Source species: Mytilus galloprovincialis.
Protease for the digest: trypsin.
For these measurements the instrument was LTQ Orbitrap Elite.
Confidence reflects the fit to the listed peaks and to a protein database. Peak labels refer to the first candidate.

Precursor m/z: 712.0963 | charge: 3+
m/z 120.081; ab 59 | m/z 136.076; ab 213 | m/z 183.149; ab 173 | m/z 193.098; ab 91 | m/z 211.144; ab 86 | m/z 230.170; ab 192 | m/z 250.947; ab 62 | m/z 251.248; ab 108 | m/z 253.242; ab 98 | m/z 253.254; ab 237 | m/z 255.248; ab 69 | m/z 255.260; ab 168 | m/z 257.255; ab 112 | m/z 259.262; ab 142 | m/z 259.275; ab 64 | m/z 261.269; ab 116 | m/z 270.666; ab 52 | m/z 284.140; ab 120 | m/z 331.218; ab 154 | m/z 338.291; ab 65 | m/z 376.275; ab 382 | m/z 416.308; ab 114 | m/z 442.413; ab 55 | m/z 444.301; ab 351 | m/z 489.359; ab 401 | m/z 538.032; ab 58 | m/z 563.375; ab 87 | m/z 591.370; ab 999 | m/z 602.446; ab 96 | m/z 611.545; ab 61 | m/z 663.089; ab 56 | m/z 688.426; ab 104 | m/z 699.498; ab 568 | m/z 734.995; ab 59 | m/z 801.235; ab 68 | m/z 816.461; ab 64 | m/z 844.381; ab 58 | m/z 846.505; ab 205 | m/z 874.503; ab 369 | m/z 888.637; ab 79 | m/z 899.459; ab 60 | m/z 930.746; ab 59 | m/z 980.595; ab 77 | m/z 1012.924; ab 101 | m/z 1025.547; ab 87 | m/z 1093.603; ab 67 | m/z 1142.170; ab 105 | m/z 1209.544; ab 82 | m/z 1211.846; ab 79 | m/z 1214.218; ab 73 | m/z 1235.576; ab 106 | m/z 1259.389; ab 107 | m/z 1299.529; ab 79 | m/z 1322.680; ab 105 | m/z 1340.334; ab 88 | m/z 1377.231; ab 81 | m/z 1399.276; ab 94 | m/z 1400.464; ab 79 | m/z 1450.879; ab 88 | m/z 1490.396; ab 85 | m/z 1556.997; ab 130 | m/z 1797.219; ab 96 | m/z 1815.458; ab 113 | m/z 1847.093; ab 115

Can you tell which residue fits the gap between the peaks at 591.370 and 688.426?
The gap comes to 97.056. The residue that fits is proline (P), residue mass 97.053.

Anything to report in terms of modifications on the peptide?
Yes. The peptide carries the following: a TMT 6/10/11-plex tag on the N-terminus and a TMT 6/10/11-plex tag on K14.

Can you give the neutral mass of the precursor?
2133.267 Da, i.e. (m/z − 1.00728) × 3.

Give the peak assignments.
120.081 [immonium F], 136.076 [immonium Y], 183.149 [int LP-CO], 211.144 [int LP], 230.170 [whole tag], 284.140 [int PW], 331.218 [b1+], 376.275 [y1+], 416.308 [a2+], 444.301 [b2+], 489.359 [y2+], 563.375 [a3+], 591.370 [b3+], 602.446 [y3+], 688.426 [b4+], 699.498 [y4+], 846.505 [a5+], 874.503 [b5+]

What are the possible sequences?
* [TMT6plex]-TLFPWIGYDLPILK[TMT6plex]	99%

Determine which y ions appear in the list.
y1, y2, y3 and y4.